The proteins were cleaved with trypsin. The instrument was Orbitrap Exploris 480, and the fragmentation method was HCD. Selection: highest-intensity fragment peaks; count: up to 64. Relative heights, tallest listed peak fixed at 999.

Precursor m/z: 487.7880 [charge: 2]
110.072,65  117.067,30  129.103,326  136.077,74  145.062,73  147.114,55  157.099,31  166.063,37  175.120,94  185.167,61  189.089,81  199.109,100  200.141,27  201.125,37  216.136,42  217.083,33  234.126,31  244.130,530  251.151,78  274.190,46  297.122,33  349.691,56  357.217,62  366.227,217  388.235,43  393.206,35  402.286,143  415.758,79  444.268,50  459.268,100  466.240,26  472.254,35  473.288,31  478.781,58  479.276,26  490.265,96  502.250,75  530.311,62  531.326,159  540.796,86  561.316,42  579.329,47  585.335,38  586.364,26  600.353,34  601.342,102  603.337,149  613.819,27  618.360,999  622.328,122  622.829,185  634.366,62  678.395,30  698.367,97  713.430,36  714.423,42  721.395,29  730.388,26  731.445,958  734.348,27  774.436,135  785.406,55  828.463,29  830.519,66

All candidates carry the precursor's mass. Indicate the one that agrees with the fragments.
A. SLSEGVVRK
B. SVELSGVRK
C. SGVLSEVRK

C.

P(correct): 99%
Marked peaks:
  147.114 y1
  402.286 y3
  531.326 y4
  618.360 y5
  731.445 y6
  366.227 y6²⁺
  830.519 y7
  415.758 y7²⁺
  444.268 y8²⁺
  145.062 b2
  244.130 b3
  357.217 b4
  828.463 b8
  129.103 y1-H2O
  600.353 y5-H2O
  601.342 y5-NH3
  713.430 y6-H2O
  714.423 y6-NH3
  117.067 a2
  216.136 a3
  478.781 precursor-H2O²⁺
  479.276 precursor-NH3²⁺
  157.099 int. GV
  189.089 int. SE-CO
  201.125 int. LS
  217.083 int. SE
  472.254 int. SEVR
Likely co-fragmented peptide: IHTGIGVSPVHM(+15.99)AK (3+), giving b2 251.151, y4 502.250, b6 579.329, b7 678.395, y6 698.367, y7 785.406